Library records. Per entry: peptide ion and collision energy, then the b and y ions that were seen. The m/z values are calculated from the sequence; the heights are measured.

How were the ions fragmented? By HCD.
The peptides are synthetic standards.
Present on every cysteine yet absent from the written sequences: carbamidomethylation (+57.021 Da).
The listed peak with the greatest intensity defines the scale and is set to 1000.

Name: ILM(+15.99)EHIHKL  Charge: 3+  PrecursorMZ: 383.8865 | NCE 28
132.102 (60) = y1
227.175 (60) = b2
260.197 (300) = y2
324.203 (50) = y5(2+)
388.724 (50) = y6(2+)
397.256 (240) = y3
462.242 (630) = y7(2+)
509.779 (110) = b8(2+)
510.340 (90) = y4
518.784 (1000) = y8(2+)
640.312 (90) = b5
647.399 (110) = y5
776.441 (170) = y6
923.477 (60) = y7

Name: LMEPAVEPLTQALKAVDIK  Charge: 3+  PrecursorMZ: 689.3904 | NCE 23
245.132 (270) = b2
260.197 (100) = y2
374.174 (280) = b3
542.264 (10) = b5
641.333 (20) = b6
648.898 (140) = y12(2+)
713.419 (150) = y13(2+)
762.953 (50) = y14(2+)
798.472 (50) = y15(2+)
846.998 (1000) = y16(2+)
903.987 (30) = b17(2+)
911.520 (270) = y17(2+)
977.040 (30) = y18(2+)
1296.789 (10) = y12

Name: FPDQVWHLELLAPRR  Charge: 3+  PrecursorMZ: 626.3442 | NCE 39
175.119 (770) = y1
214.640 (40) = y3(2+)
245.128 (120) = b2
250.159 (40) = y4(2+)
306.701 (30) = y5(2+)
360.155 (100) = b3
363.243 (170) = y6(2+)
427.764 (80) = y7(2+)
428.273 (220) = y3
455.714 (40) = b7(2+)
484.306 (240) = y8(2+)
488.214 (70) = b4
499.310 (190) = y4
552.835 (730) = y9(2+)
576.777 (10) = b9(2+)
587.282 (10) = b5
612.394 (150) = y5
645.875 (1000) = y10(2+)
695.409 (390) = y11(2+)
725.478 (190) = y6
759.439 (480) = y12(2+)
773.362 (10) = b6
816.952 (630) = y13(2+)
854.521 (240) = y7
865.478 (230) = y14(2+)
910.421 (40) = b7
967.605 (210) = y8
1104.664 (70) = y9

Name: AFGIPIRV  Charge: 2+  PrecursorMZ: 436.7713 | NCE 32
219.113 (230) = b2
242.666 (50) = y4(2+)
274.187 (20) = y2
276.134 (370) = b3
387.271 (20) = y3
484.324 (1000) = y4
597.408 (40) = y5
654.430 (550) = y6
801.498 (20) = y7

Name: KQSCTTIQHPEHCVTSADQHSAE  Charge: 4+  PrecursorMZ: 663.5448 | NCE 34
148.060 (1000) = y1
219.098 (118) = y2
257.161 (98) = b2
306.130 (39) = y3
344.193 (118) = b3
379.159 (20) = y7(2+)
410.205 (20) = b7(2+)
422.675 (39) = y8(2+)
443.188 (314) = y4
473.199 (39) = y9(2+)
474.234 (78) = b8(2+)
483.230 (177) = b12(3+)
504.223 (59) = b4
536.573 (490) = b13(3+)
542.764 (157) = b9(2+)
569.596 (137) = b14(3+)
571.247 (177) = y5
603.279 (157) = b15(3+)
605.271 (118) = b5
632.289 (118) = b16(3+)
655.812 (157) = b11(2+)
671.278 (59) = y12(2+)
686.274 (157) = y6
694.311 (118) = b18(3+)
706.319 (177) = b6
724.341 (686) = b12(2+)
736.997 (20) = b19(3+)
757.311 (196) = y7
784.326 (177) = y14(2+)
804.356 (216) = b13(2+)
819.403 (118) = b7
844.343 (392) = y8
852.855 (39) = y15(2+)
853.891 (98) = b14(2+)
945.391 (373) = y9
947.461 (157) = b8
1040.962 (39) = b18(2+)
1044.459 (59) = y10
1074.474 (20) = y19(2+)
1084.520 (59) = b9
1154.490 (549) = y20(2+)

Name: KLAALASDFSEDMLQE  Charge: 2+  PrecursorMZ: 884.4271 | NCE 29
148.060 (93) = y1
242.186 (53) = b2
276.119 (1000) = y2
313.223 (107) = b3
384.261 (173) = b4
389.203 (267) = y3
497.345 (440) = b5
502.774 (27) = b10(2+)
520.244 (27) = y4
567.295 (40) = b11(2+)
568.382 (400) = b6
624.809 (880) = b12(2+)
655.414 (160) = b7
690.329 (133) = b13(2+)
746.871 (40) = b14(2+)
770.441 (267) = b8
810.901 (40) = b15(2+)
851.345 (27) = y7
917.509 (360) = b9
1004.541 (173) = b10
1133.584 (187) = b11
1248.611 (827) = b12
1379.651 (560) = b13
1492.735 (307) = b14